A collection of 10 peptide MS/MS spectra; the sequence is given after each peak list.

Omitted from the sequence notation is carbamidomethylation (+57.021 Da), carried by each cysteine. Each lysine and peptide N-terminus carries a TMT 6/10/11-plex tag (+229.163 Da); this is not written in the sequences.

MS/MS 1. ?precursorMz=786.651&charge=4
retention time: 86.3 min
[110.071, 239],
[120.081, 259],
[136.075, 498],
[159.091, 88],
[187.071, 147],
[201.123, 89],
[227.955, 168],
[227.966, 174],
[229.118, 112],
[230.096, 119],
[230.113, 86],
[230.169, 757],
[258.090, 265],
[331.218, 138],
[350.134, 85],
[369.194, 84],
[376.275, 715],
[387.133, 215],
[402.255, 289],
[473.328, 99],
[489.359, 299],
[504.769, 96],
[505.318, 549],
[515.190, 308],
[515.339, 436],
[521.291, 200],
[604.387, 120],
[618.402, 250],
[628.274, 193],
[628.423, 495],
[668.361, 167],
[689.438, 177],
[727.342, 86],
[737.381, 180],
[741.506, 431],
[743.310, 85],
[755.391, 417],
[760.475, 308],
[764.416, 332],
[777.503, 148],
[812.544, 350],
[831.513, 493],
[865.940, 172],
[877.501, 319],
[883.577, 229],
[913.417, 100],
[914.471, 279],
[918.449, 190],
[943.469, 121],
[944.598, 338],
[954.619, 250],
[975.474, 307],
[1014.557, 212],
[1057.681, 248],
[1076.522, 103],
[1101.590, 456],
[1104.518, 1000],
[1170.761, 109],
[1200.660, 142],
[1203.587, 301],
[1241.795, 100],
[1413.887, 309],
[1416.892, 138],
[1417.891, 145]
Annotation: 376.275 = y(1) +K; 489.359 = y(2) +I; 604.387 = y(3) +D; 764.416 = y(4) +C; 877.501 = y(5) +L; 1014.557 = y(6) +H; 1101.590 = y(7) +S; 1200.660 = y(8) +V; 865.940 = y(12)++; 914.471 = y(13)++ +P; 521.291 = b(2) +YQ; 668.361 = b(3) +F; 755.391 = b(4) +S; 918.449 = b(5) +Y; 975.474 = b(6) +G; 1104.518 = b(7) +E; 1203.587 = b(8) +V; 737.381 = b(4)-H2O; 1076.522 = a(7); 187.071 = internal GE; 201.123 = internal EV-CO; 229.118 = internal EV; 230.096 = internal PC-CO; 258.090 = internal PC; 350.134 = internal YGE; 387.133 = internal PCE; 515.190 = internal PCEQ; 628.274 = internal PCEQL; 727.342 = internal PCEQLV; 110.071 = imm. H; 120.081 = imm. F; 136.075 = imm. Y; 230.169 = whole tag
Top candidate: YQFSYGEVIPCEQLVSHLCDIK (99%)
Molecular formula: C136[13C]8H221N31[15N]2O41S2
Calculated mass: 3142.5873 Da
Matched intensity: 57%
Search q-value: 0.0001
From protein: Proteasome subunit alpha type-4 (Prosalpha3, P18053)
Position in protein: 97-118
Neutral mass: 3142.575 Da

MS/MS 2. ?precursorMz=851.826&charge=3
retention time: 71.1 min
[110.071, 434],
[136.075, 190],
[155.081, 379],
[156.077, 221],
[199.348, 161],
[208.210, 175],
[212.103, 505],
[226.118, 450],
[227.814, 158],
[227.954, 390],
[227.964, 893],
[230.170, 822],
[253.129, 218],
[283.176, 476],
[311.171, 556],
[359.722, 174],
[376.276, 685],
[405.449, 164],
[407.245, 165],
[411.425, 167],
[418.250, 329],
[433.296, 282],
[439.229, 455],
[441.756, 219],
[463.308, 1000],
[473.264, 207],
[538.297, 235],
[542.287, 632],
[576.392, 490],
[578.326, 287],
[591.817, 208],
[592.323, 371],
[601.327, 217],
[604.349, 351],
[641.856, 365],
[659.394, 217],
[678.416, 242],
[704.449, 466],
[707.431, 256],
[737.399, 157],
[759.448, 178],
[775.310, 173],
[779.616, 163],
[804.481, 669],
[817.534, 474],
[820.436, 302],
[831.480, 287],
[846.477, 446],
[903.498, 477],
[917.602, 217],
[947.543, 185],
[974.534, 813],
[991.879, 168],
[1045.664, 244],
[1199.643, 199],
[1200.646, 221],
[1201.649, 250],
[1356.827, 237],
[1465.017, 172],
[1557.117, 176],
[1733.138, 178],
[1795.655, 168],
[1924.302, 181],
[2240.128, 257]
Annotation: 376.276 = y(1) +K; 463.308 = y(2) +S; 576.392 = y(3) +I; 704.449 = y(4) +Q; 817.534 = y(5) +I; 418.250 = b(2) +TS; 604.349 = b(4) +VS; 846.477 = b(6) +IE; 903.498 = b(7) +G; 974.534 = b(8) +A; 1199.643 = b(11) +PGA; 212.103 = internal PGG; 226.118 = internal GAP; 311.171 = internal PGGV; 439.229 = internal PGGVQ; 538.297 = internal PGGVQV; 230.170 = whole tag; 1200.646 = b(11) isotope; 1201.649 = b(11) 2nd isotope
Top candidate: TSVSIEGAPGAPGGVQVIQISK (99%)
Molecular formula: C107[13C]8H195N27[15N]2O35
Calculated mass: 2552.4579 Da
Matched intensity: 44%
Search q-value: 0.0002
Neutral mass: 2552.456 Da

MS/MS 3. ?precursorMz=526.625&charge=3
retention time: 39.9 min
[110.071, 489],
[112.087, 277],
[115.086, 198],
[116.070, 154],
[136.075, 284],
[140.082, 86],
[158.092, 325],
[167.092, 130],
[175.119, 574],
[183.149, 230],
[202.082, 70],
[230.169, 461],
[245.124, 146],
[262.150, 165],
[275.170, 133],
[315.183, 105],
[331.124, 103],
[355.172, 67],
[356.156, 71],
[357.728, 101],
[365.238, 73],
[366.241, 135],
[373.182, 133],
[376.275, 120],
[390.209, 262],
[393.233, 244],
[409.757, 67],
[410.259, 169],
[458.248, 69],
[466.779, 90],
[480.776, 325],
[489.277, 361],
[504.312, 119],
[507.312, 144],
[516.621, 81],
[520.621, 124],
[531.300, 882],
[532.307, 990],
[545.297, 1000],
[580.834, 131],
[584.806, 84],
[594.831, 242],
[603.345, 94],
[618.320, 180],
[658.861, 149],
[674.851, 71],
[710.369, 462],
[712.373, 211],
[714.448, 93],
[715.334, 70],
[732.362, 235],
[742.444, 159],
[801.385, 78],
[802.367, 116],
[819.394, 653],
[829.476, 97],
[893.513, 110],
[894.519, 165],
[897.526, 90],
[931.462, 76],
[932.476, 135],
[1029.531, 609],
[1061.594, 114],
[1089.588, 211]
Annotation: 175.119 = y(1) +R; 262.150 = y(2) +S; 390.209 = y(3) +Q; 489.277 = y(4) +V; 618.320 = y(5) +E; 732.362 = y(6) +N; 819.394 = y(7) +S; 932.476 = y(8) +I; 1029.531 = y(9) +P; 393.233 = b(1) +Y; 275.170 = b(2)++ +R; 480.776 = b(6)++; 1089.588 = b(7) +E; 545.297 = b(7)++; 594.831 = b(8)++ +V; 658.861 = b(9)++ +Q; 158.092 = y(1)-NH3; 245.124 = y(2)-NH3; 373.182 = y(3)-NH3; 715.334 = y(6)-NH3; 801.385 = y(7)-H2O; 802.367 = y(7)-NH3; 584.806 = y(10)-NH3++; 532.307 = b(2)-NH3; 315.183 = b(3)-NH3++; 742.444 = b(4)-NH3; 829.476 = b(5)-NH3; 365.238 = a(1); 1061.594 = a(7); 520.621 = precursor-H2O+++; 202.082 = internal SN; 331.124 = internal SNE; 112.087 = imm. R-NH3; 136.075 = imm. Y; 230.169 = whole tag
Top candidate: YRPISNEVQSR (99%)
Molecular formula: C65[13C]4H113N20[15N]O21
Calculated mass: 1576.8524 Da
Matched intensity: 65%
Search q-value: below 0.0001
From protein: Phenoloxidase 2 (PPO2, Q9V521)
Position in protein: 40-50
Neutral mass: 1576.853 Da

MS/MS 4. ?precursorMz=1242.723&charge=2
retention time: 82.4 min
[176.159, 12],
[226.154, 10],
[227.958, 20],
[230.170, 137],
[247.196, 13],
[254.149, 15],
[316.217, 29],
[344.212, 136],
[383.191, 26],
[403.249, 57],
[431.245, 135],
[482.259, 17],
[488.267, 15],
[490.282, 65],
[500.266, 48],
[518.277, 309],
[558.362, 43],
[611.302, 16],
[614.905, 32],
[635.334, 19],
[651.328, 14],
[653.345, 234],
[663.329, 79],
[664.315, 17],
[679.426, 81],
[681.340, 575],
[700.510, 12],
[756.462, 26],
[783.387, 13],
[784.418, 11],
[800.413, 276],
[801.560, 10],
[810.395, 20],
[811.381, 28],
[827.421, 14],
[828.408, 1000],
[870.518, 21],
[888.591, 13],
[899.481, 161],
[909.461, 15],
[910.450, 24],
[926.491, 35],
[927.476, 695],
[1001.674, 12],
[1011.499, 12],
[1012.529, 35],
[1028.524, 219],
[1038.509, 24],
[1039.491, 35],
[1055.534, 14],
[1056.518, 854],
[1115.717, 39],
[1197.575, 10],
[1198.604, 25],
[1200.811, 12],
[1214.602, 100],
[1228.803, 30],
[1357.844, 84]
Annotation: 700.510 = b(2) +KI; 801.560 = b(3) +T; 888.591 = b(4) +S; 1001.674 = b(5) +I; 1115.717 = b(6) +N; 1228.803 = b(7) +I; 1357.844 = b(8) +E; 756.462 = b(10)++ +PG; 870.518 = b(12)++ +VE; 500.266 = y(5)-NH3; 1012.529 = y(10)-H2O; 1200.811 = a(7); 230.170 = whole tag
Top candidate: KITSINIEPGVEVEVTIAN (90%)
Molecular formula: C105[13C]8H192N24[15N]2O35
Calculated mass: 2483.4253 Da
Matched intensity: 8%
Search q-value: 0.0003
From protein: Small ribosomal subunit protein uS10 (RpS20, P55828)
Position in protein: 102-120
Neutral mass: 2483.431 Da

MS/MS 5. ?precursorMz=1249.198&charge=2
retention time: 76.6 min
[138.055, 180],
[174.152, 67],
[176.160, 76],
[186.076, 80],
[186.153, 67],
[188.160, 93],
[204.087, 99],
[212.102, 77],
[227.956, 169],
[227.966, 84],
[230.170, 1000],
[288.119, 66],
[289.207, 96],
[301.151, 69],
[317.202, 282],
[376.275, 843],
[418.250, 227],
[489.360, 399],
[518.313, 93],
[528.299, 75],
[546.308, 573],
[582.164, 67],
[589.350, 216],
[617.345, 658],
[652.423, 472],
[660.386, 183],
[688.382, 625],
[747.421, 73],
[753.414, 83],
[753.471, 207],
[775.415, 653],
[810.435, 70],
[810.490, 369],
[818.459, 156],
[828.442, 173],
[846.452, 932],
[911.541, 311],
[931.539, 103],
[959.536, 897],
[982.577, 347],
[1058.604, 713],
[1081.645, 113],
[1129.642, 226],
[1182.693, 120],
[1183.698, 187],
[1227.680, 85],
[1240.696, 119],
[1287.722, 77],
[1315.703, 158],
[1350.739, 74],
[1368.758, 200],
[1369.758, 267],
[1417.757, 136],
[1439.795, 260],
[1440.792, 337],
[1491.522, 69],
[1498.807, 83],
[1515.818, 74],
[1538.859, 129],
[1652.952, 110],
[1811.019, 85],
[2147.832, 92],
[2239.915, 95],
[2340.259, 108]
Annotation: 376.275 = y(1) +K; 489.360 = y(2) +L; 652.423 = y(3) +Y; 753.471 = y(4) +T; 810.490 = y(5) +G; 911.541 = y(6) +T; 982.577 = y(7) +A; 1081.645 = y(8) +V; 1182.693 = y(9) +T; 1368.758 = y(11) +GE; 1439.795 = y(12) +A; 1538.859 = y(13) +V; 317.202 = b(1) +S; 418.250 = b(2) +T; 546.308 = b(3) +Q; 617.345 = b(4) +A; 688.382 = b(5) +A; 775.415 = b(6) +S; 846.452 = b(7) +A; 959.536 = b(8) +L; 1058.604 = b(9) +V; 1129.642 = b(10) +A; 1315.703 = b(12) +GE; 1515.818 = b(14) +TV; 1350.739 = y(11)-H2O; 528.299 = b(3)-H2O; 828.442 = b(7)-H2O; 1498.807 = b(14)-NH3; 289.207 = a(1); 518.313 = a(3); 589.350 = a(4); 660.386 = a(5); 747.421 = a(6); 818.459 = a(7); 931.539 = a(8); 1240.696 = precursor-NH3++; 288.119 = internal GET; 301.151 = internal TQA; 230.170 = whole tag; 1369.758 = y(11) isotope; 1440.792 = y(12) isotope
Top candidate: STQAASALVAGETVATGTYLK (99%)
Molecular formula: C104[13C]8H187N25[15N]2O36
Calculated mass: 2496.3841 Da
Matched intensity: 85%
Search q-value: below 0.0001
From protein: RE13370p (Dmel\CG11370, Q9VNS3)
Position in protein: 63-83
Neutral mass: 2496.381 Da

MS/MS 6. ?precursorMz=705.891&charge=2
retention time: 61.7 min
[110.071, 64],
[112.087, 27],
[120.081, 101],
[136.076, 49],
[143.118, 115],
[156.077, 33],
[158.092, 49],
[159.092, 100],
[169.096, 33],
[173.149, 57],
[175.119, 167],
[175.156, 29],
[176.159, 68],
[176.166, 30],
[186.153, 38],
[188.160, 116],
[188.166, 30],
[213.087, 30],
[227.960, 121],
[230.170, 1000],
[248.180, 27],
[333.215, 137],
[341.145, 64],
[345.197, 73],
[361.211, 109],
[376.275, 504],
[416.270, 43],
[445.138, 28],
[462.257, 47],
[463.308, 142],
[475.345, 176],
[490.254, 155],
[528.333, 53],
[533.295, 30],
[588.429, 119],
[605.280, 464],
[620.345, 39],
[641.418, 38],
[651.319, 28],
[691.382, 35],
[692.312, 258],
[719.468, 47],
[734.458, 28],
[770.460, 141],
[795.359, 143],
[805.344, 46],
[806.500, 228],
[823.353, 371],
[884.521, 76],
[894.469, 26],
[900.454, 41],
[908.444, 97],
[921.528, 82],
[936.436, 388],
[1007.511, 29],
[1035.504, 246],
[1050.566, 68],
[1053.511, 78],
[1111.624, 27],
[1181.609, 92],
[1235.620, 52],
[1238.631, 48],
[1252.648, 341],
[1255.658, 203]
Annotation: 376.275 = y(1) +K; 475.345 = y(2) +V; 588.429 = y(3) +L; 719.468 = y(4) +M; 806.500 = y(5) +S; 921.528 = y(6) +D; 1050.566 = y(7) +E; 361.211 = b(1) +M; 490.254 = b(2) +E; 605.280 = b(3) +D; 692.312 = b(4) +S; 823.353 = b(5) +M; 936.436 = b(6) +L; 1035.504 = b(7) +V; 805.344 = b(5)-H2O; 333.215 = a(1); 462.257 = a(2); 795.359 = a(5); 908.444 = a(6); 1007.511 = a(7); 230.170 = whole tag
Top candidate: MEDSMLVK (99%)
Molecular formula: C55[13C]8H109N11[15N]2O18S2
Calculated mass: 1409.7664 Da
Matched intensity: 61%
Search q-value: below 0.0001
Neutral mass: 1409.767 Da

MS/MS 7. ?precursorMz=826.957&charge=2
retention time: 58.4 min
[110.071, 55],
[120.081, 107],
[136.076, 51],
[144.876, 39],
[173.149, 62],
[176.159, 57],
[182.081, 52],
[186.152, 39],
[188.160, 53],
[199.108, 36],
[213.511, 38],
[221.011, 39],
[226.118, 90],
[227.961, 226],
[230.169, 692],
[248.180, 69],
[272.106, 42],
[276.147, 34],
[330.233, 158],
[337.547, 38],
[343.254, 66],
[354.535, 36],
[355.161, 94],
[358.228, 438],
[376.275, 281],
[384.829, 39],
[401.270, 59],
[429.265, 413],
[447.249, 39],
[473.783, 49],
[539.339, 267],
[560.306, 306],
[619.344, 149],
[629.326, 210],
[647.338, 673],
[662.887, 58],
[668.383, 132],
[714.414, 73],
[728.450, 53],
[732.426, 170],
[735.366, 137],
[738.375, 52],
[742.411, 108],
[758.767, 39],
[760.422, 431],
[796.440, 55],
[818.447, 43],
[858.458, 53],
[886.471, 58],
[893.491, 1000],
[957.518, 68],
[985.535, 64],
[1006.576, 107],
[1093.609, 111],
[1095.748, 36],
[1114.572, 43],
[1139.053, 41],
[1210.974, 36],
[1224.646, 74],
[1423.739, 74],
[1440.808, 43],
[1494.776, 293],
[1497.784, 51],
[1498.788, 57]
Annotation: 376.275 = y(1) +K; 539.339 = y(2) +Y; 668.383 = y(3) +E; 796.440 = y(4) +Q; 893.491 = y(5) +P; 447.249 = y(5)++; 1006.576 = y(6) +L; 1093.609 = y(7) +S; 1224.646 = y(8) +M; 358.228 = b(1) +Q; 429.265 = b(2) +A; 560.306 = b(3) +M; 647.338 = b(4) +S; 760.422 = b(5) +L; 985.535 = b(7) +PQ; 1114.572 = b(8) +E; 629.326 = b(4)-H2O; 742.411 = b(5)-H2O; 330.233 = a(1); 401.270 = a(2); 619.344 = a(4); 732.426 = a(5); 818.447 = precursor-NH3++; 226.118 = internal PQ; 355.161 = internal PQE; 136.076 = imm. Y; 230.169 = whole tag
Top candidate: QAMSLPQEYK (99%)
Molecular formula: C68[13C]8H123N15[15N]2O21S
Calculated mass: 1651.9009 Da
Matched intensity: 72%
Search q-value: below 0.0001
From protein: CAP, isoform R (CAP, Q966V0)
Position in protein: 531-540
Neutral mass: 1651.899 Da

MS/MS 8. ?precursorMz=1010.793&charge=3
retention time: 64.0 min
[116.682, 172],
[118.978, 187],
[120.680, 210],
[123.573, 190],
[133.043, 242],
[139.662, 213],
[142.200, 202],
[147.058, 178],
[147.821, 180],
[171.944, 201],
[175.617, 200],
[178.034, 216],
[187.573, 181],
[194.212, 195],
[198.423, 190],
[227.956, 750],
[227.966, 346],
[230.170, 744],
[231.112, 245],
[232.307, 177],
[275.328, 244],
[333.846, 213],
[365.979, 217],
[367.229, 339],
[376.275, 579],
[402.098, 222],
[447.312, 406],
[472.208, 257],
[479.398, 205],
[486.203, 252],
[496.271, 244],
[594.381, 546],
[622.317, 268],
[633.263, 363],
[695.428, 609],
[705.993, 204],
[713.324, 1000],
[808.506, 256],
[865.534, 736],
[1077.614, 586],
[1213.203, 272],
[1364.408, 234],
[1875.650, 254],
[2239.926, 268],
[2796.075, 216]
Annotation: 376.275 = y(1) +K; 447.312 = y(2) +A; 594.381 = y(3) +F; 695.428 = y(4) +T; 808.506 = y(5) +L; 865.534 = y(6) +G; 1077.614 = y(8) +PD; 367.229 = b(1) +H; 496.271 = b(2) +E; 713.324 = b(4) +GC; 133.043 = imm. C(cam); 230.170 = whole tag
Top candidate: HEGCPCETTQFGCCPDGLTFAK (90%)
Molecular formula: C122[13C]8H198N32[15N]2O41S4
Calculated mass: 3029.3546 Da
Matched intensity: 44%
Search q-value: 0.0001
From protein: Papilin (Ppn, Q868Z9)
Position in protein: 1523-1544
Neutral mass: 3029.357 Da

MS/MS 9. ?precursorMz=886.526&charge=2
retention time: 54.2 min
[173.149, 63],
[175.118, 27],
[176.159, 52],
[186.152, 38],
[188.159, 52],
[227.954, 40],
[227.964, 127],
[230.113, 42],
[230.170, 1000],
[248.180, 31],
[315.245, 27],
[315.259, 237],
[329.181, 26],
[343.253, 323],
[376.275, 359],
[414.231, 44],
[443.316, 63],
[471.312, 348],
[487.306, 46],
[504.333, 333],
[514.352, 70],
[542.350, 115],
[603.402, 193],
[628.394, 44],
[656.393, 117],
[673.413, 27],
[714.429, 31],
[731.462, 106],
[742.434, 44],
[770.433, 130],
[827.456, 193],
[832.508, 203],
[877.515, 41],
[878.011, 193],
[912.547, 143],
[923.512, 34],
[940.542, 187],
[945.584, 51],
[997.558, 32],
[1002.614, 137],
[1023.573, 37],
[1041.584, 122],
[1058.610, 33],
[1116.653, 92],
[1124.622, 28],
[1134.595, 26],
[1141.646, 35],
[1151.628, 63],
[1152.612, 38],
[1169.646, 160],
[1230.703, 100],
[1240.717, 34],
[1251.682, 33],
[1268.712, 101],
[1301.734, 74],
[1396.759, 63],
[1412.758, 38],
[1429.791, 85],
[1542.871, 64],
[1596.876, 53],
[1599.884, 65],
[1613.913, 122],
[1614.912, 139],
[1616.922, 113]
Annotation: 376.275 = y(1) +K; 504.333 = y(2) +Q; 603.402 = y(3) +V; 731.462 = y(4) +Q; 832.508 = y(5) +T; 945.584 = y(6) +L; 1002.614 = y(7) +G; 1116.653 = y(8) +N; 1230.703 = y(9) +N; 1301.734 = y(10) +A; 1429.791 = y(11) +Q; 343.253 = b(1) +L; 471.312 = b(2) +Q; 542.350 = b(3) +A; 656.393 = b(4) +N; 770.433 = b(5) +N; 827.456 = b(6) +G; 940.542 = b(7) +L; 1041.584 = b(8) +T; 1169.646 = b(9) +Q; 1268.712 = b(10) +V; 487.306 = y(2)-NH3; 714.429 = y(4)-NH3; 1412.758 = y(11)-NH3; 923.512 = b(7)-NH3; 1023.573 = b(8)-H2O; 1151.628 = b(9)-H2O; 1152.612 = b(9)-NH3; 1251.682 = b(10)-NH3; 315.259 = a(1); 443.316 = a(2); 514.352 = a(3); 628.394 = a(4); 742.434 = a(5); 912.547 = a(7); 1141.646 = a(9); 1240.717 = a(10); 877.515 = precursor-H2O++; 878.011 = precursor-NH3++; 230.113 = internal TQ; 329.181 = internal TQV; 230.170 = whole tag
Top candidate: LQANNGLTQVQK (99%)
Molecular formula: C71[13C]8H136N20[15N]2O23
Calculated mass: 1771.0358 Da
Matched intensity: 82%
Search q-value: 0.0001
From protein: RE18076p (Dmel\CG12011, Q8SZ38)
Position in protein: 446-457
Neutral mass: 1771.037 Da

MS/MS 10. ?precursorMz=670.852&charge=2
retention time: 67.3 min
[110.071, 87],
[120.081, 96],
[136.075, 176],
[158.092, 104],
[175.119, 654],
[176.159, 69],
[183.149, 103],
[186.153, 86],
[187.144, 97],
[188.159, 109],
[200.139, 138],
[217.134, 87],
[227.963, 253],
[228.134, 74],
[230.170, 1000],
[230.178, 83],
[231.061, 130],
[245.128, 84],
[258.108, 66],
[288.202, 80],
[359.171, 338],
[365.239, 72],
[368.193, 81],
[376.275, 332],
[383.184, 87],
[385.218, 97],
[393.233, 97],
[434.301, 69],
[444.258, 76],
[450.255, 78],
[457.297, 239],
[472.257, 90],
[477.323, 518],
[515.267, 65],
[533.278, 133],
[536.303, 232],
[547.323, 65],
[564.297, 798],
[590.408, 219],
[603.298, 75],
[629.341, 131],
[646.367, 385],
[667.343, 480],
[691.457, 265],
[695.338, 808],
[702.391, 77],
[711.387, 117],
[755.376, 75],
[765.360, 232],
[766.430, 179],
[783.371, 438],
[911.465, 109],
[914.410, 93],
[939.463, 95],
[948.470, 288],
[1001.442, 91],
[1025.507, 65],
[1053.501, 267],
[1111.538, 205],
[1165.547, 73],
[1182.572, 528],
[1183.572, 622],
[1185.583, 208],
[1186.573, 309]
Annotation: 175.119 = y(1) +R; 288.202 = y(2) +I; 646.367 = y(5) +PFN; 948.470 = y(8) +GNM; 393.233 = b(1) +Y; 450.255 = b(2) +G; 564.297 = b(3) +N; 695.338 = b(4) +M; 939.463 = b(6) +PF; 1053.501 = b(7) +N; 158.092 = y(1)-NH3; 385.218 = y(3)-NH3; 629.341 = y(5)-NH3; 365.239 = a(1); 536.303 = a(3); 667.343 = a(4); 911.465 = a(6); 1025.507 = a(7); 359.171 = internal PFN; 472.257 = internal PFNI; 120.081 = imm. F; 136.075 = imm. Y; 230.170 = whole tag
Top candidate: YGNMPFNIR (99%)
Molecular formula: C58[13C]4H94N15[15N]O15S
Calculated mass: 1339.6910 Da
Matched intensity: 49%
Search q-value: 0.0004
Neutral mass: 1339.689 Da

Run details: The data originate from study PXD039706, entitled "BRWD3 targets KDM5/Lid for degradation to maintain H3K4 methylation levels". Origin (species): Drosophila melanogaster. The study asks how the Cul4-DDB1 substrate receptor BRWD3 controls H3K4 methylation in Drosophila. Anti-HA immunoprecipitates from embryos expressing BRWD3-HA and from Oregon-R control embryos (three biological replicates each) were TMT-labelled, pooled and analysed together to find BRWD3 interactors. Proteins were proteolysed with trypsin. Fragment spectra were generated by HCD and measured on Orbitrap Fusion.